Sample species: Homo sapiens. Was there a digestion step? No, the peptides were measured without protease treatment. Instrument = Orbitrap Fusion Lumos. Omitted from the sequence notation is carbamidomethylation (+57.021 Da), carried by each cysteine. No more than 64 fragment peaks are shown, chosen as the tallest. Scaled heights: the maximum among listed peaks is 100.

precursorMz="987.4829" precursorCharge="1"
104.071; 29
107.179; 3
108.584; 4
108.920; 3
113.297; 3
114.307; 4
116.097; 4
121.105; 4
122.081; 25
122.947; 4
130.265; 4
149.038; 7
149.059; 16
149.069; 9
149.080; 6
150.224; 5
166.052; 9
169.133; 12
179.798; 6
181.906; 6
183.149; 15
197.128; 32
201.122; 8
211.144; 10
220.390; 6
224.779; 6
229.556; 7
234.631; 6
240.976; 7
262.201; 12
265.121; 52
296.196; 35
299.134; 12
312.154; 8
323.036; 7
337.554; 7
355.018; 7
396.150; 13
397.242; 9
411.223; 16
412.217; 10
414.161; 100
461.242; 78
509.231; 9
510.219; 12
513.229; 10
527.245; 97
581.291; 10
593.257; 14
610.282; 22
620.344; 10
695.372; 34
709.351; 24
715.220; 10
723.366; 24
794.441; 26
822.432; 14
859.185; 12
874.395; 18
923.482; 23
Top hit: LPSNDPVVM[Oxidation], probability 99%
Modified residues: oxidation on M9 | Elemental formula: C42H70N10O15S | Theoretical neutral mass: 986.4743 Da | Error: +1.4 ppm | Matched intensity: 64% | Backbone bonds with an ion: 6 of 8 | From protein: Serine/threonine-protein kinase mTOR (MTOR, P42345) | Residues: 115-123 | Taxon: Homo sapiens | Neutral mass: 986.476 Da | Order not shown by the fragments: S3-N4, P6-V7
Peak assignments: 414.16 internal PSND, 527.25 b5, 461.24 y4, 265.12 y2, 296.20 internal PVV, 695.37 a7, 794.44 a8, 723.37 b7, 923.48 prec-CH4SO, 610.28 internal PSNDPV, 874.40 y8, 411.22 internal DPVV, 183.15 a2, 822.43 b8, 299.13 internal PSN, 510.22 b5-NH3, 211.14 b2, 412.22 b4, 397.24 y4-CH4SO, 166.05 y1, 509.23 b5-H2O, 312.15 internal DPV, 201.12 y2-CH4SO